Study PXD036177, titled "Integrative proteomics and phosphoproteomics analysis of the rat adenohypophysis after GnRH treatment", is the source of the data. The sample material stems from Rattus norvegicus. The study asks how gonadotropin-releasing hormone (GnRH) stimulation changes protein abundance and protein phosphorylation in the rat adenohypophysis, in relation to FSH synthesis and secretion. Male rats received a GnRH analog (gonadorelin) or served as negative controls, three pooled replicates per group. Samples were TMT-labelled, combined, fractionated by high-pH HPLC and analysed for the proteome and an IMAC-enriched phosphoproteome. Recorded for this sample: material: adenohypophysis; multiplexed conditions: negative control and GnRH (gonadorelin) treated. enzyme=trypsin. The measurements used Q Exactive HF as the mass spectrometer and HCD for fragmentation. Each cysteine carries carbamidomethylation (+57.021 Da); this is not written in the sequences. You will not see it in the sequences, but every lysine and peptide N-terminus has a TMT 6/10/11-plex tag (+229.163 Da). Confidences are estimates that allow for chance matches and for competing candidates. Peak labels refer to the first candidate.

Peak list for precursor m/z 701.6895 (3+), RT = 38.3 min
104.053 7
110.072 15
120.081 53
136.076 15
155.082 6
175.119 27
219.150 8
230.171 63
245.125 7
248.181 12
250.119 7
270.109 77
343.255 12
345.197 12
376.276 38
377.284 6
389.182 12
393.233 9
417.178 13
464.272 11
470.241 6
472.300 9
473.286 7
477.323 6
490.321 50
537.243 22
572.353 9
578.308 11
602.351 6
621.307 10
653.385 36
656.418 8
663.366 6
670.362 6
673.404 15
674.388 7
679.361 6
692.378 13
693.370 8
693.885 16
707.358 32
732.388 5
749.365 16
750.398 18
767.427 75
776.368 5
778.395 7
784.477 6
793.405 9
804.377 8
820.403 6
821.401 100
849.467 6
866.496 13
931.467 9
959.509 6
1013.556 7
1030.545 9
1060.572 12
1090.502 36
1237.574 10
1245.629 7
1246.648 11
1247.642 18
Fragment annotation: 376.28 y1 +K, 490.32 y2 +N, 653.39 y3 +Y, 767.43 y4 +N, 866.50 y5 +V, 1013.56 y6 +F, 820.40 y12^2+, 393.23 b1 +Y, 464.27 b2 +A, 707.36 b4 +NE, 821.40 b5 +N, 1090.50 b8 +PGD, 1237.57 b9 +F, 750.40 y4-NH3, 849.47 y5-NH3, 804.38 b5-NH3, 679.36 a4, 793.41 a5, 155.08 PG internal, 270.11 PGD internal, 417.18 PGDF internal, 120.08 imm F, 136.08 imm Y, 230.17 cleaved tag
Possible peptides:
  YANENPGDFVNYNK: 99%
Modifications: only the fixed ones; Molecular formula: C89[13C]8H141N21[15N]2O29; Precursor mass error: -0.4 ppm; Bond coverage: 10 of 13; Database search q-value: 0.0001; Taxon: Rattus norvegicus; Observed mass: 2102.047 Da